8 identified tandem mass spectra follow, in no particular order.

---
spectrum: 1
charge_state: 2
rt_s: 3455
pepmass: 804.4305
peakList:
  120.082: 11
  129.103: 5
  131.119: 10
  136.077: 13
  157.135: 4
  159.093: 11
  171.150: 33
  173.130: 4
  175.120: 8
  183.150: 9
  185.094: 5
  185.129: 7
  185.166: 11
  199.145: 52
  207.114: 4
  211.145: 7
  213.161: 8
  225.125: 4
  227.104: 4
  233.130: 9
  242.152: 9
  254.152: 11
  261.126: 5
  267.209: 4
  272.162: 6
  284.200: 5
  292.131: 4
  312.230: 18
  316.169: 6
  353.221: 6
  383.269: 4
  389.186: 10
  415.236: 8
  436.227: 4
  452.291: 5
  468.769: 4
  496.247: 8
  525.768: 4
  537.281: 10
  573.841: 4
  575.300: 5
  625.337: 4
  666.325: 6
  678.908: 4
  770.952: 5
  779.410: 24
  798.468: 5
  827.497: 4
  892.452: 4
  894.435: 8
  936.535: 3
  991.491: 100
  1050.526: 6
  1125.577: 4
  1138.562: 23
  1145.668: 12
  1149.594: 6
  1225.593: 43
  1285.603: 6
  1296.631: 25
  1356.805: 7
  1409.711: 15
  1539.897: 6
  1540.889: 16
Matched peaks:
175.120,y(1) +R
537.281,y(5)
666.325,y(6) +E
779.410,y(7) +L
894.435,y(8) +D
991.491,y(9) +P
496.247,y(9)^2
1138.562,y(10) +F
1225.593,y(11) +S
1296.631,y(12) +A
1409.711,y(13) +L
199.145,b(2) +VV
312.230,b(3) +L
383.269,b(4) +A
452.291,b(5)-H2O
171.150,a(2)
157.135,LA-CO internal
185.129,LA internal
185.166,VL-CO internal
213.161,VL internal
254.152,LAS-H2O internal
272.162,LAS internal
284.200,VLA internal
292.131,SGF internal
120.082,imm F
Possible peptides:
- VVLASFPDLESGFAR - highly likely, 90%
Neutral mass: 1606.846 Da | Order taken from the database: S11-A14

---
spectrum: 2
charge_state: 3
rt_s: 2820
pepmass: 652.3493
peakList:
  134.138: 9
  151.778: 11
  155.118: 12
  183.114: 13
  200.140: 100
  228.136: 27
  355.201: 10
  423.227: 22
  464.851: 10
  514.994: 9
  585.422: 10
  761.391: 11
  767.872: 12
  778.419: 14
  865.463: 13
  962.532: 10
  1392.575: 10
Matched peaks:
423.227,y(3) +FEK
778.419,y(6) +NQL
962.532,y(8) +AL
228.136,b(2) +NL
865.463,b(8)
761.391,y(6)-NH3
200.140,a(2)
Possible peptides:
- NLVVTHSNQALNQLFEK - highly likely, 90%
Neutral mass: 1954.026 Da | Order taken from the database: N1-L2, V3-N8, A10-L11, N12-L14, F15-K17

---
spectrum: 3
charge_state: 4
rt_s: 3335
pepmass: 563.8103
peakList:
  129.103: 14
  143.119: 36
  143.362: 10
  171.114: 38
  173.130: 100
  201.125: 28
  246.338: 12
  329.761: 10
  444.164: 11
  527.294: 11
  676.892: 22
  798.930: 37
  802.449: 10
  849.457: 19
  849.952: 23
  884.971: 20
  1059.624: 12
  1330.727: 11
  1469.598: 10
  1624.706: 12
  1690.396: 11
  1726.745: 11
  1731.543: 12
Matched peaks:
1059.624,y(9)
676.892,y(12)^2 +GHV
798.930,y(14)^2 +DE
849.457,y(15)^2 +T
884.971,y(16)^2 +A
201.125,b(2) +SL
129.103,y(1)-H2O
173.130,a(2)
143.119,LG-CO internal
171.114,LG internal
849.952,y(15)^2 13C
Possible peptides:
- SLLGLATDEGHVVIRDITTNK - highly likely, 90%
Neutral mass: 2251.212 Da | Order taken from the database: S1-L2, L3-L5, D8-E9, G10-V12, V13-K21

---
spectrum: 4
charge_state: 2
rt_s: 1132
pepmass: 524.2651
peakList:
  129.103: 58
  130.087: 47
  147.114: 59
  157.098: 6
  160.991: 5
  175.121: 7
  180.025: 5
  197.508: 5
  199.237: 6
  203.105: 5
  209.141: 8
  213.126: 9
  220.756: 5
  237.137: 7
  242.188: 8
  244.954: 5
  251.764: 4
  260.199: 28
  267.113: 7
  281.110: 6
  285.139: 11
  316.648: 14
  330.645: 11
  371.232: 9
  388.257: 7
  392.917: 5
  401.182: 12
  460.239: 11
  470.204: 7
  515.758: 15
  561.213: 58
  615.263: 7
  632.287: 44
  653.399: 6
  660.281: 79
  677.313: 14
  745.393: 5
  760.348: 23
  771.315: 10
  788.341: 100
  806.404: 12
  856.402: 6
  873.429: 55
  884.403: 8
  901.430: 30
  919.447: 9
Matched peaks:
147.114,y(1) +K
260.199,y(2) +L
388.257,y(3) +Q
401.182,b(3) +RDE
561.213,b(4) +C(+57.02)
281.110,b(4)^2
660.281,b(5) +V
330.645,b(5)^2
788.341,b(6) +Q
901.430,b(7) +L
129.103,y(1)-H2O
130.087,y(1)-NH3
242.188,y(2)-H2O
371.232,y(3)-NH3
771.315,b(6)-NH3
884.403,b(7)-NH3
632.287,a(5)
760.348,a(6)
873.429,a(7)
515.758,precursor-NH3^2
Possible peptides:
- RDEC(+57.02)VQLK - highly likely, 95%
Neutral mass: 1046.516 Da | Order taken from the database: R1-E3

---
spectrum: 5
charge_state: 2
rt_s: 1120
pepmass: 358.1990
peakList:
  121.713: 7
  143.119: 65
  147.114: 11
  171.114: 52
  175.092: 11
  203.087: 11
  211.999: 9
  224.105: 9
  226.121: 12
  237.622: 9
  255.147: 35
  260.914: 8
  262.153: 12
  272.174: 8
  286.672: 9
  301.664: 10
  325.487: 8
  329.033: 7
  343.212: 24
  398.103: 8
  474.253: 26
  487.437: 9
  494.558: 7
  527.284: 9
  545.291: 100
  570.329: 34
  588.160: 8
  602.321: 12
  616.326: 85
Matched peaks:
272.174,y(2) +PR
343.212,y(3) +A
474.253,y(4) +M
545.291,y(5) +A
616.326,y(6) +A
171.114,b(2) +VA
255.147,y(2)-NH3
143.119,a(2)
175.092,AM-CO internal
203.087,AM internal
Possible peptides:
- VAAMAPR - almost certain, 99%
Neutral mass: 714.383 Da | Order taken from the database: P6-R7

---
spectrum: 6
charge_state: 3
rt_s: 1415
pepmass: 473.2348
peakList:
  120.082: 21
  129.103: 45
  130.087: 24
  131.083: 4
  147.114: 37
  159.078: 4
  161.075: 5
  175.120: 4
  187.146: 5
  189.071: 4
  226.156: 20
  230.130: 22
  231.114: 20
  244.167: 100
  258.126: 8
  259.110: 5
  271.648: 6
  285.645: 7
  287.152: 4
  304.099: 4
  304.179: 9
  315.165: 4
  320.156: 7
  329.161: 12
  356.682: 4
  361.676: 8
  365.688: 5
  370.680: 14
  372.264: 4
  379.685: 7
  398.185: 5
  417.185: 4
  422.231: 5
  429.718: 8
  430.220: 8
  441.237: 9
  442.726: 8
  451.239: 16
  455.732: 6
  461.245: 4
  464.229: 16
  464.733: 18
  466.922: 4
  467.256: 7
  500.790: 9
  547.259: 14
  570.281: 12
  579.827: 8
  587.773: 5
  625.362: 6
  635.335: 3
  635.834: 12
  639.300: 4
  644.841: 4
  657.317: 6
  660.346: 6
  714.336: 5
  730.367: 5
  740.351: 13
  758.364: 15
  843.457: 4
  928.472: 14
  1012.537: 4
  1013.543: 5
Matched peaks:
147.114,y(1) +K
244.167,y(2) +P
547.259,y(5) +GMD
660.346,y(6) +L
304.179,b(2) +FR
441.237,b(3) +H
570.281,b(4) +E
285.645,b(4)^2
657.317,b(5) +S
329.161,b(5)^2
758.364,b(6) +T
379.685,b(6)^2
928.472,b(8) +LG
587.773,b(10)^2 +MD
129.103,y(1)-H2O
130.087,y(1)-NH3
226.156,y(2)-H2O
287.152,b(2)-NH3
639.300,b(5)-H2O
320.156,b(5)-H2O^2
740.351,b(6)-H2O
370.680,b(6)-H2O^2
455.732,b(8)-H2O^2
730.367,a(6)
161.075,GM-CO internal
189.071,GM internal
304.099,GMD internal
417.185,LGMD internal
120.082,imm F
Possible peptides:
- FRHESTLGMDPK - almost certain, 99%
Neutral mass: 1416.683 Da | Order taken from the database: F1-R2, M9-D10

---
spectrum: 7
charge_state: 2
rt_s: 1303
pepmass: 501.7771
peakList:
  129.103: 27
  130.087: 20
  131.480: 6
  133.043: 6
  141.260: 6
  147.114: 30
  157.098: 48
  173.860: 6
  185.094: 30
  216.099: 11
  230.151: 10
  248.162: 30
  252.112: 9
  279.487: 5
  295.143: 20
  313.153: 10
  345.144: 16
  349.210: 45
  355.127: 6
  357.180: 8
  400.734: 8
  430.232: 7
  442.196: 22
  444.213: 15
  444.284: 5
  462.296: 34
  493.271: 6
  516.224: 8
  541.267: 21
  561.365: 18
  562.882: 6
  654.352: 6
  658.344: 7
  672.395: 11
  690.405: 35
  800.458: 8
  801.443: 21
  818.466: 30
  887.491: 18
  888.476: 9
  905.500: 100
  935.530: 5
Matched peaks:
147.114,y(1) +K
248.162,y(2) +T
349.210,y(3) +T
462.296,y(4) +L
561.365,y(5) +V
690.405,y(6) +E
818.466,y(7) +Q
905.500,y(8) +S
185.094,b(2) +PS
313.153,b(3) +Q
442.196,b(4) +E
541.267,b(5) +V
654.352,b(6) +L
129.103,y(1)-H2O
130.087,y(1)-NH3
230.151,y(2)-H2O
444.284,y(4)-H2O
672.395,y(6)-H2O
800.458,y(7)-H2O
801.443,y(7)-NH3
400.734,y(7)-H2O^2
887.491,y(8)-H2O
888.476,y(8)-NH3
295.143,b(3)-H2O
157.098,a(2)
493.271,precursor-NH3^2
216.099,SQ internal
345.144,SQE internal
357.180,QEV internal
444.213,SQEV internal
Possible peptides:
- PSQEVLTTK - almost certain, 99%
Neutral mass: 1001.540 Da | Order taken from the database: none

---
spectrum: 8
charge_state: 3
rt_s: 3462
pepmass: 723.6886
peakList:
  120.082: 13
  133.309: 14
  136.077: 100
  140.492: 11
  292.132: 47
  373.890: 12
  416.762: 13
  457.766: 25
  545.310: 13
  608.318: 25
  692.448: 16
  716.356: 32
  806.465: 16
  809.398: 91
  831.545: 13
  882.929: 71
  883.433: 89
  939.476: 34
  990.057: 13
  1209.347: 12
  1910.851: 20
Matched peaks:
545.310,y(5)
457.766,y(8)^2 +RVN
608.318,y(10)^2 +WD
716.356,y(12)^2 +TD
809.398,y(13)^2 +W
882.929,y(14)^2 +F
939.476,y(15)^2 +L
292.132,b(3) +AGY
120.082,imm F
136.077,imm Y
883.433,y(14)^2 13C
Possible peptides:
- AGYLFWTDWDRVNPSVSR - highly likely, 90%
Neutral mass: 2168.044 Da | Order taken from the database: A1-Y3, T7-D8, W9-D10, R11-N13, P14-R18

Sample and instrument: In terms of species, the sample is from Trichoplusia ni. Human UBR4/KCMF1/CALM1 E4 ubiquitin ligase complexes (wild type and deletions of the KCMF1 ZZ-DZB domain, the UBR4 BS2 domain or the UBR4 UBL domain) were purified from insect cells. LC-MS identified insect proteins that copurify with the complexes, looking for proteins lost on domain deletion. Digests with three proteases were used to map the native N-termini of the copurified proteins. Each run is a combined search result covering several complex variants. Experimental condition: strain: High Five cells; material: purified recombinant human UBR4/KCMF1/CALM1 complex with copurified insect proteins; extract: HisTrap affinity and size-exclusion purification. Cleavage enzyme: trypsin. MS instrument: Orbitrap Exploris 480 | fragmentation: HCD.